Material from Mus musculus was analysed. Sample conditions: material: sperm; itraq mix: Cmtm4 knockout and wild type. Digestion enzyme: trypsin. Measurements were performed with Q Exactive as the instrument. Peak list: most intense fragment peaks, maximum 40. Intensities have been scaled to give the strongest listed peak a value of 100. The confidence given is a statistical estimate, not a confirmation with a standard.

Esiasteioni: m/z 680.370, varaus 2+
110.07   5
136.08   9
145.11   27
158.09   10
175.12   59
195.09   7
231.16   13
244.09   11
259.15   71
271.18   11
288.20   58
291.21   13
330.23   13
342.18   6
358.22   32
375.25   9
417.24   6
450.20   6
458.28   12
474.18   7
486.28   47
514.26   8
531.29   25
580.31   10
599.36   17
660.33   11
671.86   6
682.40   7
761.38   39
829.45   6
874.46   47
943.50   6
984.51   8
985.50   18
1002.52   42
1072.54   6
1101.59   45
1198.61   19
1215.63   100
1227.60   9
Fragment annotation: y1 175.12; y2 288.20; y3 417.24; y4 531.29; y5 660.33; y6 761.38; y7 874.46; y8 1002.52; y9 1101.59; b1 259.15; b2 358.22; b3 486.28; b4 599.36; b6 829.45; b7 943.50; b8 1072.54; y1-NH3 158.09; y2-NH3 271.18; y4-NH3 514.26; y8-H2O 984.51; y8-NH3 985.50; b5-H2O 682.40; a1 231.16; a2 330.23; a3 458.28; parent-NH3^2 671.86; int EN 244.09; int TENE 474.18; whole tag 145.11
Suggested sequence: (itraq4)-NVQLTENEIR, probability 99%
Modified residues: an iTRAQ 4-plex tag on the N-terminus | Bonds covered: 9 of 9 | From protein: Serine/threonine-protein phosphatase PP1-alpha catalytic subunit (Ppp1ca, P62137) | Residues: 27-36